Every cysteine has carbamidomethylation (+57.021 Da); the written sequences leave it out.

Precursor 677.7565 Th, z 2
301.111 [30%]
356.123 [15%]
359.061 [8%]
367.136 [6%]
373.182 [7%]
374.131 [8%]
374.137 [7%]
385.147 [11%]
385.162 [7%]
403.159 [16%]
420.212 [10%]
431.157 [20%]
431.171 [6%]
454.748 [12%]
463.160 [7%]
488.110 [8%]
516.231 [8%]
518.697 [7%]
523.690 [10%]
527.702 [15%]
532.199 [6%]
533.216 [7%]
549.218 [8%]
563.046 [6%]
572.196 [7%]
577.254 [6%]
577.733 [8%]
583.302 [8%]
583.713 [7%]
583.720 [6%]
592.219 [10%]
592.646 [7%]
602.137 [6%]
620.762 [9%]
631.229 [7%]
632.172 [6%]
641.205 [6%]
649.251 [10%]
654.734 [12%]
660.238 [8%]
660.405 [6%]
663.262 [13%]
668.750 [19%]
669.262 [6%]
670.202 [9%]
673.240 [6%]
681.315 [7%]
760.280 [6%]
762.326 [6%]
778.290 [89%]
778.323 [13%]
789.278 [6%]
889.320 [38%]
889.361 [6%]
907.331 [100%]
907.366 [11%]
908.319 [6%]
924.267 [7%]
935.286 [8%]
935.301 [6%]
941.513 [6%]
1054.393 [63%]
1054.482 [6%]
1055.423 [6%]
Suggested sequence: GNEFEDY[Phospho]CLK
Posterior probability: 0.99
Modified residues: phosphorylation on Y7
Precursor error: +2.7 ppm
Bond coverage: 7 of 9
Taxon: Homo sapiens
Measured neutral mass: 1353.498 Da
Interpreted peaks: 663.262 is y(4) | 778.290 is y(5) +D | 907.331 is y(6) +E | 1054.393 is y(7) +F | 527.702 is y(7)++ | 592.219 is y(8)++ +E | 649.251 is y(9)++ +N | 301.111 is b(3) +GNE | 935.286 is b(7) | 760.280 is y(5)-H2O | 889.320 is y(6)-H2O | 518.697 is y(7)-H2O++ | 583.713 is y(8)-NH3++ | 431.157 is b(4)-NH3 | 668.750 is parent-H2O++ | 488.110 is internal-EDY[Phospho]

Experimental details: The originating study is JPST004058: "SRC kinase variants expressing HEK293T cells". Material from Homo sapiens was analysed. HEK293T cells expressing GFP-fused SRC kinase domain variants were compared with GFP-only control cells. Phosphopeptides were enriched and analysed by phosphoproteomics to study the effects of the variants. Sample details: strain: HEK293T; material: cell lysate; extract: TiO2 phosphopeptide enrichment. The enzyme used for digestion was trypsin.